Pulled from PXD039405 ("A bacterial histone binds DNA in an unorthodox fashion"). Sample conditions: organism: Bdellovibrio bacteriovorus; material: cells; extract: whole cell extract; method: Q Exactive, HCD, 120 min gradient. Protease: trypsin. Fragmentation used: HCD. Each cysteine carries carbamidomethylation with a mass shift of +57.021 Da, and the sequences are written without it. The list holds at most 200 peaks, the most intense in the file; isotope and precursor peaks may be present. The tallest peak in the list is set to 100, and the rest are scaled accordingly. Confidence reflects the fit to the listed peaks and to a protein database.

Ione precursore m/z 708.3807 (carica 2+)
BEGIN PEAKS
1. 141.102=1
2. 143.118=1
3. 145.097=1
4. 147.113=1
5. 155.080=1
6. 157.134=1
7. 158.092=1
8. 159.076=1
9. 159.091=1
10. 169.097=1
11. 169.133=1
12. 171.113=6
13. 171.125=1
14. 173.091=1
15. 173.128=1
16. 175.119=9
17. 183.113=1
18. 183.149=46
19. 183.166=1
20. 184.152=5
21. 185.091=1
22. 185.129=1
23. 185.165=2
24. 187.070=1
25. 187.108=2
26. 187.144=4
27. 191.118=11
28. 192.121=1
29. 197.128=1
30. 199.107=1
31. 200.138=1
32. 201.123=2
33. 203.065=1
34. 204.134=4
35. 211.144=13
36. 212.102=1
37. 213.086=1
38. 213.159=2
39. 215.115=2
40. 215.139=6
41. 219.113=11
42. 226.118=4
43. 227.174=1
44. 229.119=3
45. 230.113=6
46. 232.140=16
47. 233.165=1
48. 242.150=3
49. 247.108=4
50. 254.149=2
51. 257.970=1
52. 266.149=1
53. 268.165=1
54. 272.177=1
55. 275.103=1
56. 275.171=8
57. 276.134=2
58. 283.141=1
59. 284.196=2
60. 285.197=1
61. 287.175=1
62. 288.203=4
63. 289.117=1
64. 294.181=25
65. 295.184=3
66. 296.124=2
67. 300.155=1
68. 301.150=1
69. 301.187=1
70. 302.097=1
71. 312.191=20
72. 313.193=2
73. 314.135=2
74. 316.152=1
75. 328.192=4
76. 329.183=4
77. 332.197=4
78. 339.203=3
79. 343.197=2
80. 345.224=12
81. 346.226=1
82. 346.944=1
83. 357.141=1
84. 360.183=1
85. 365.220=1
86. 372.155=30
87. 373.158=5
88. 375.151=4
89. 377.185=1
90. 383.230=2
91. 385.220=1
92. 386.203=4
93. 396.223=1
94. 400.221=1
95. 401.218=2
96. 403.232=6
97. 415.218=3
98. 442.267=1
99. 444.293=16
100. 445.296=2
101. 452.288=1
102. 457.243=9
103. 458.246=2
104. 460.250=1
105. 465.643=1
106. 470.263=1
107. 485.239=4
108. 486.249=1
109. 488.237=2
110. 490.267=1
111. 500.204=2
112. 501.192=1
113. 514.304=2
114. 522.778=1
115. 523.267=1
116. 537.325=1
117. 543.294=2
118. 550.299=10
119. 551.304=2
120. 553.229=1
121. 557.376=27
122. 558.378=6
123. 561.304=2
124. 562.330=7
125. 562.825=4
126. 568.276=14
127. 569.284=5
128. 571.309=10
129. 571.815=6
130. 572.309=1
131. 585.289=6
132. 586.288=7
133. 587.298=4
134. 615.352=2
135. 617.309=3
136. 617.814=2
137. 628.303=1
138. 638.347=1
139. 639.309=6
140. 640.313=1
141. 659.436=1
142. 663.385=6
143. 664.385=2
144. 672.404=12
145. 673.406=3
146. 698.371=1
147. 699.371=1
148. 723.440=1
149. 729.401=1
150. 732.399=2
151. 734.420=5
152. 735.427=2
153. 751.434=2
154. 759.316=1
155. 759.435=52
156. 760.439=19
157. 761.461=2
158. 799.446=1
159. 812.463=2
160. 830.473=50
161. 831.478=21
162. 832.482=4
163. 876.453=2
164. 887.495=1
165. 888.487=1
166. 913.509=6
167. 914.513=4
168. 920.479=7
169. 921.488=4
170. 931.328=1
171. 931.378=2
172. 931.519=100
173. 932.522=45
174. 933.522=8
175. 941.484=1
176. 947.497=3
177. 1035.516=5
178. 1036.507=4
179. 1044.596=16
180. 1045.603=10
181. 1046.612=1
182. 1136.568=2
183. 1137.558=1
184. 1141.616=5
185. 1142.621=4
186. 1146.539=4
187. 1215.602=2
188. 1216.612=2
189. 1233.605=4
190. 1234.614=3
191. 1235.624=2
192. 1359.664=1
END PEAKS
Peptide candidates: {"[Gln->pyro-Glu]-QYPITASDIVIGR": 0.99}
Mods: cyclisation to pyroglutamate on the N-terminus
Elemental formula: C64H102N16O20
Monoisotopic mass: 1414.7456 Da
Species: Bdellovibrio bacteriovorus
Order taken from the database: Q1-Y2
Peak labels: int(IG-CO) = 143.118 | int(TA-CO) = 145.097 | int(TA-H2O) = 155.080 | y(1)-NH3 = 158.092 | int(AS) = 159.076 | int(IG) = 171.113 | int(TA) = 173.091 | y(1) = 175.119 | int(PI-CO) = 183.149 | int(PI-CO) isotope = 184.152 | int(IV-CO) = 185.165 | int(IT-CO) = 187.144 | int(IT-H2O) = 197.128 | int(DI-CO) = 201.123 | int(SD) = 203.065 | int(PI) = 211.144 | int(IV) = 213.159 | y(2)-NH3 = 215.115 | int(IT) = 215.139 | int(DI) = 229.119 | y(2) = 232.140 | a(2) = 247.108 | b(2) = 275.103 | int(PIT-H2O) = 294.181 | int(PIT-H2O) isotope = 295.184 | int(PIT) = 312.191 | int(PIT) isotope = 313.193 | int(SDI) = 316.152 | y(3) = 345.224 | y(3) isotope = 346.226 | b(3) = 372.155 | b(3) isotope = 373.158 | int(TASD) = 375.151 | int(PITA) = 383.230 | int(SDIV) = 415.218 | y(4) = 444.293 | y(4) isotope = 445.296 | a(4) = 457.243 | a(4) isotope = 458.246 | int(PITAS) = 470.263 | b(4) = 485.239 | y(5) = 557.376 | y(5) isotope = 558.378 | y(11)-H2O^2 = 562.330 | b(5)-H2O = 568.276 | b(5)-H2O isotope = 569.284 | int(PITASD) = 585.289 | b(5) = 586.288 | b(6)-H2O = 639.309 | b(6)-H2O isotope = 640.313 | y(6) = 672.404 | y(6) isotope = 673.406 | y(7) = 759.435 | y(7) isotope = 760.439 | y(8)-H2O = 812.463 | y(8) = 830.473 | y(8) isotope = 831.478 | y(8) 2nd isotope = 832.482 | y(9)-H2O = 913.509 | y(9)-H2O isotope = 914.513 | y(9) = 931.519 | y(9) isotope = 932.522 | y(9) 2nd isotope = 933.522 | y(10) = 1044.596 | y(10) isotope = 1045.603 | y(10) 2nd isotope = 1046.612
Likely co-fragmented peptide: AFLSAAVLDPTDGEALFQAGK, charge 3, m/z 707.70; its peaks: y(1) = 147.113 | y(2) = 204.134 | b(2) = 219.113 | y(3) = 275.171 | b(3) = 332.197 | y(4) = 403.232 | b(5) = 490.267 | y(5) = 550.299 | b(6) = 561.304 | y(6) = 663.385 | y(7) = 734.420 | b(9) = 888.487 | y(9) = 920.479 | y(10) = 1035.516 | y(12) = 1233.605